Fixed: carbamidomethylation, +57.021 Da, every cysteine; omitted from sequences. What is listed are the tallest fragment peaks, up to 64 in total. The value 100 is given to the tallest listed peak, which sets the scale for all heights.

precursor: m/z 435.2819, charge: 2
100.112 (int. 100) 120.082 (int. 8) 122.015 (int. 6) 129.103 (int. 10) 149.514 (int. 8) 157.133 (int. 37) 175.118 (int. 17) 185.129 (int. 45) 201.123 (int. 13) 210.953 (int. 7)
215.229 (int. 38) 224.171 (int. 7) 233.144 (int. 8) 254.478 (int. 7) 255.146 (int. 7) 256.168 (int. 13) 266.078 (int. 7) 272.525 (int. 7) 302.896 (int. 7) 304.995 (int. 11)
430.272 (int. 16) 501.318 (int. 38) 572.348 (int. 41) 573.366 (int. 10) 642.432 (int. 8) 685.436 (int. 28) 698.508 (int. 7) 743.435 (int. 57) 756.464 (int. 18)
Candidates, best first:
- LALAAALAR (high)
Precursor error: -0.2 ppm | Bonds covered: 6 of 8 | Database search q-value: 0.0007 | Source protein: Uncharacterized ABC transporter ATP-binding protein Rv2326c (Rv2326c, P9WQI7) | Residues: 382-390 | Order not shown by the fragments: A6-A8
Peak assignments: a(2) (157.133), y(1) (175.118), b(2) (185.129), y(4) (430.272), y(5) (501.318), y(6) (572.348), y(7) (685.436), y(8) (756.464)

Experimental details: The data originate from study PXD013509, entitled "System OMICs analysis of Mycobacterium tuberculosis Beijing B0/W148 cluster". Taxon: Mycobacterium tuberculosis. Experimental condition: material: cells; medium: Middlebrook 7H9 with OADC; extract: whole-cell lysate, in-gel trypsin digest. For digestion, trypsin was used. The spectra were recorded on Q Exactive.